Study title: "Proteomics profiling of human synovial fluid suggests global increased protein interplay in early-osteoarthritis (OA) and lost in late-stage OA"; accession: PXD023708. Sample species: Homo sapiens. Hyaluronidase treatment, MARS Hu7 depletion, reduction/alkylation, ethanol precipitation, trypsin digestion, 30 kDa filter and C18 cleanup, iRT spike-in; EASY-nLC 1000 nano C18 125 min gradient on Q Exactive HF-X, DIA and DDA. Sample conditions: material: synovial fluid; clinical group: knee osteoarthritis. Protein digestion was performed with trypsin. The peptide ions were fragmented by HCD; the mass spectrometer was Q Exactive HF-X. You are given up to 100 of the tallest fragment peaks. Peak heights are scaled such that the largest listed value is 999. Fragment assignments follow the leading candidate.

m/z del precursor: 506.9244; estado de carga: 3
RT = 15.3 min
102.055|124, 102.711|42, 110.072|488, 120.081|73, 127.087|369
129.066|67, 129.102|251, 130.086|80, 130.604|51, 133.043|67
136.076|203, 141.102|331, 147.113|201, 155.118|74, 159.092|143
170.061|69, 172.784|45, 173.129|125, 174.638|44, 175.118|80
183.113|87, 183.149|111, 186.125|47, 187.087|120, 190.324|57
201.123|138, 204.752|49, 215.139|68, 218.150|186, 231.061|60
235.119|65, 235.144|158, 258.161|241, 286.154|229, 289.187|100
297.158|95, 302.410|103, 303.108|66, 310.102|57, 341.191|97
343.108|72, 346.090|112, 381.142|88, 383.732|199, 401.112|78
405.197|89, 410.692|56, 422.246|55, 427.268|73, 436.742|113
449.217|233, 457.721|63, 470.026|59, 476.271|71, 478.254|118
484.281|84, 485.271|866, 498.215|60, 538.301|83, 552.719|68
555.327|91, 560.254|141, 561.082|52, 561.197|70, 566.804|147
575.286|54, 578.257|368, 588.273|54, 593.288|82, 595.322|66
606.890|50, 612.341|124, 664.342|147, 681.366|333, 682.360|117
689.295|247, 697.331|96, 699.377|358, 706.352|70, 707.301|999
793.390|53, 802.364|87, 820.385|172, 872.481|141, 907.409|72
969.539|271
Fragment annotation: y1 +K = 147.113, y2 +A = 218.150, y3 +A = 289.187, y4 +C[Carbamidomethyl] = 449.217, y5 +E = 578.257, y6 +E = 707.301, y7 +I = 820.385, y7²⁺ = 410.692, y8 +S = 907.409, b3 +K[Carbamidomethyl]QL = 427.268, b4 +G = 484.281, b5 +A = 555.327, b6 +G = 612.341, b7 +S = 699.377, y1-H2O = 129.102, y1-NH3 = 130.086, y2-NH3 = 201.123, y5-H2O = 560.254, y6-H2O = 689.295, y7-H2O = 802.364, b2-NH3 = 297.158, b5-NH3 = 538.301, b6-NH3 = 595.322, b7-H2O = 681.366, b7-NH3 = 682.360, b7-H2O²⁺ = 341.191, imm. E = 102.055, imm. C(cam) = 133.043
Top candidate: K[Carbamidomethyl]QLGAGSIEEC[Carbamidomethyl]AAK
ID confidence: toss-up, 60%
Alternatives: [Carbamidomethyl]-KQLGAGSIEEC[Carbamidomethyl]AAK, long shot, 30%
Organism: Homo sapiens
Neutral mass: 1517.751 Da